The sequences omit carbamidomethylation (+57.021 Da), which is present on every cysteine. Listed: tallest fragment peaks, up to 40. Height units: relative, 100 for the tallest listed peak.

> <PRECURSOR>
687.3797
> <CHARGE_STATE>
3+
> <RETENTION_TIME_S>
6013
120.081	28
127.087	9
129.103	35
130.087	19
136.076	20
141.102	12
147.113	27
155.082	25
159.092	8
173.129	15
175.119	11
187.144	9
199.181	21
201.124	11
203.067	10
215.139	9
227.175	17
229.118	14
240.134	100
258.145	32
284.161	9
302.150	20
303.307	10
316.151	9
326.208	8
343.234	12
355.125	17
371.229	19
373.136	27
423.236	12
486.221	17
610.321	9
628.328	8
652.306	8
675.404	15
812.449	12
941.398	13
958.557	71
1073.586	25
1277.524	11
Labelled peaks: b3-H2O (240.134), y9 (958.557), y1-H2O (129.103), b3 (258.145), y1 (147.113), y10 (1073.586), int. LL-CO (199.181), b4 (371.229), y1-NH3 (130.087), int. LL (227.175), y6 (675.404), int. ID (229.118), a4 (343.234), y2-NH3 (201.124), int. DS (203.067), int. TI-CO (187.144), int. TI (215.139), int. PSV (284.161), int. IDS (316.151), int. PSVSKE (628.328)
Interpretation: GSLLIDSSTIDPSVSKELAK - 90%
Molecular formula: C89H154N22O33 | Monoisotopic mass: 2059.1049 Da | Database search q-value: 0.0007 | Species: Mus musculus | Precursor neutral mass: 2059.117 Da

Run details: Sample source (organism): Mus musculus. Experimental condition: strain: C57BL/6J; material: isolated lung alveolar type 2 cells; genotype: Sftpc I73T knock-in (I73T/CreERT). Digest: trypsin. Fragmentation by HCD; spectra measured on Q Exactive HF.